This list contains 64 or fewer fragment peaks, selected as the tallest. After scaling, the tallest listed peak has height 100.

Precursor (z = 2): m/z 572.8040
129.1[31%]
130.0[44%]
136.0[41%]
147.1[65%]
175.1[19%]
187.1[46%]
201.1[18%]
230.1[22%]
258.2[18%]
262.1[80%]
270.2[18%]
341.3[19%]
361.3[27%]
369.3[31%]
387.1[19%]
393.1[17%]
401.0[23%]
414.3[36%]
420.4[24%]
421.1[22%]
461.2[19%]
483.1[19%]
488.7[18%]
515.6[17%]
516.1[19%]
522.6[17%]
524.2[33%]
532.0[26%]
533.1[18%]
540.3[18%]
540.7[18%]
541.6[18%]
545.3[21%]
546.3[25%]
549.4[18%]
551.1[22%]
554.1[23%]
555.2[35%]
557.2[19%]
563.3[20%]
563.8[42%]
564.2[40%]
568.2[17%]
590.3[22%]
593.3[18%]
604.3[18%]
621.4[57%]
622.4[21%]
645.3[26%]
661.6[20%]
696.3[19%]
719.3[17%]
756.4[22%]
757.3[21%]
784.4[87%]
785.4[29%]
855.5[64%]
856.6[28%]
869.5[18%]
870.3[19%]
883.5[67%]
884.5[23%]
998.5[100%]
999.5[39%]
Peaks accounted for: 147.1 y1, 262.1 y2, 361.3 y3, 524.2 y4, 258.2 b2, 621.4 b5, 784.4 b6, 883.5 b7, 998.5 b8, 869.5 y7-H2O, 604.3 b5-NH3, 129.1 a1, 230.1 a2, 593.3 a5, 756.4 y6-H2O or a6, 563.8 prec-H2O^2+, 136.0 imm Y, 622.4 b5 13C, 785.4 b6 13C, 884.5 b7 13C, 999.5 b8 13C
Proposed peptide: RTLSYYVDK
Chance of being right: 98%
Other candidates: none
Modified residues: none; Formula: C52H81N13O16; Theoretical neutral mass: 1143.5924 Da; Precursor mass error: +0.9 ppm; Cleavages seen: 5 of 8; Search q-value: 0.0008; Organism: Homo sapiens; Residues whose order the peaks leave open: R1-T2, L3-Y5

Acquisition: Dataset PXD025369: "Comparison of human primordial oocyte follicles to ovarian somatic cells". Organism of origin: Homo sapiens. Sample conditions: clinical group: ovarian surgery patients. Digest: trypsin. For these measurements the instrument was Orbitrap Eclipse and fragmentation was done by HCD. Fragment tolerance: 0.5 m/z.